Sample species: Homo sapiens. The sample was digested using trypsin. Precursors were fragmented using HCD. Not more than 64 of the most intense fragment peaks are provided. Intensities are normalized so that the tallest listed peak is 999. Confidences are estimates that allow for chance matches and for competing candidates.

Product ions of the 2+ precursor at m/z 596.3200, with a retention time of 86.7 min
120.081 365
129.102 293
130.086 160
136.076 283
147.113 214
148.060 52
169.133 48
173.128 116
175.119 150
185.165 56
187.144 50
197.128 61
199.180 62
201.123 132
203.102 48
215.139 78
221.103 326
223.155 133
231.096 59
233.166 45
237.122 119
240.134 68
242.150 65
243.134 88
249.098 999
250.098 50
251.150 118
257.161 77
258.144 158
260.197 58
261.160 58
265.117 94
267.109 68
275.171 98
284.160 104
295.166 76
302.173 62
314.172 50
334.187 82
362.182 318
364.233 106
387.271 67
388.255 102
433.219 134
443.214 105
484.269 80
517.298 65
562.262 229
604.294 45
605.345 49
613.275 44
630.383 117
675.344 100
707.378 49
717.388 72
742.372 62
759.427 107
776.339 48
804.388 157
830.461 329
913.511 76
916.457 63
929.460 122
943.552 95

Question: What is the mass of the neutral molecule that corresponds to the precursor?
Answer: 1190.625 Da. Working: subtract the proton mass 1.00728 from the m/z, then multiply by 2.

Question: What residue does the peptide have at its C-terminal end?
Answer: Residue: lysine (K).

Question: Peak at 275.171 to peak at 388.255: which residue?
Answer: The interval measures 113.084 and matches leucine or isoleucine (L/I), residue mass 113.084.

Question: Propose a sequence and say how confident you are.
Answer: (-17.03)-QHIAELEIQK
Confidence: 99%

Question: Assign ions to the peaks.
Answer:
mz,ion
147.113,y1+
275.171,y2+
388.255,y3+
517.298,y4+
630.383,y5+
759.427,y6+
830.461,y7+
943.552,y8+
249.098,b2+
362.182,b3+
433.219,b4+
562.262,b5+
675.344,b6+
804.388,b7+
129.102,y1-H2O+
130.086,y1-NH3+
257.161,y2-H2O+
258.144,y2-NH3+
221.103,a2+
334.187,a3+
215.139,int(EL-CO)
223.155,int(HI-CO)
242.150,int(IQ)
243.134,int(EL)
251.150,int(HI)
314.172,int(IAE)
443.214,int(AELE)

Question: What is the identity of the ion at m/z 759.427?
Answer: The ion observed at m/z 759.427 is y6+. It represents the last 6 residues (ELEIQK), charge 1+.

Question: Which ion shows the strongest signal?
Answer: m/z 249.098 = b2+; the first 2 residues (QH), charge 1+.